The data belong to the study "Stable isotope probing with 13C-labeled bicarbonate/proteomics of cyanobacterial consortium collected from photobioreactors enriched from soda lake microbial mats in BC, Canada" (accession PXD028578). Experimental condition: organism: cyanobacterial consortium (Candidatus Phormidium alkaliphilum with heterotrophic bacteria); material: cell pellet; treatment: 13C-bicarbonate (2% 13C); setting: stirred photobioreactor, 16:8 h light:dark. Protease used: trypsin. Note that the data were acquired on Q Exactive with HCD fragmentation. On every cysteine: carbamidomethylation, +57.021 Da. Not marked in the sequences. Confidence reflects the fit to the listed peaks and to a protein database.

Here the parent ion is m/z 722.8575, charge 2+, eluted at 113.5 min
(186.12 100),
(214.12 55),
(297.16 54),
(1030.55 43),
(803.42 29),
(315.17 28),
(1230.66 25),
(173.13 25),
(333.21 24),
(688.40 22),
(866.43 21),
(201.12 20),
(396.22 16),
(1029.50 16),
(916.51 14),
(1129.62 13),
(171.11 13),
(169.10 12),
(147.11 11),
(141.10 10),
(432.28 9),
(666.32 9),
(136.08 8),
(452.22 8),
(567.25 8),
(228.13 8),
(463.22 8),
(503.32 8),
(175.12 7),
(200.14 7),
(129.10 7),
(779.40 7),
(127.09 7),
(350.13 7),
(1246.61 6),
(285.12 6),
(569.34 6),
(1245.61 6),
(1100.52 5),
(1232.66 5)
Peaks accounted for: 175.12 [y(1) +R]; 452.22 [y(3) +YN]; 567.25 [y(4) +D]; 866.43 [y(7) +SLV]; 1029.50 [y(8) +Y]; 1100.52 [y(9) +A]; 201.12 [b(2) +LS]; 666.32 [b(7)]; 779.40 [b(8) +L]; 173.13 [a(2)]; 136.08 [imm. Y]
Matches:
- LSGSAYSLVDYNR: confident
Monoisotopic mass: 1443.6994 Da
Intensity explained: 19%
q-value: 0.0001
Observed mass: 1443.700 Da
Another precursor seems to contribute: NVTVNLDGQAVSVK (2+), giving 147.11 [y(1)]; 214.12 [b(2)]; 315.17 [b(3)]; 333.21 [y(3)]; 432.28 [y(4)]; 503.32 [y(5)]; 688.40 [y(7)]; 803.42 [y(8)]; 916.51 [y(9)]; 1030.55 [y(10)]; 1129.62 [y(11)]; 1230.66 [y(12)]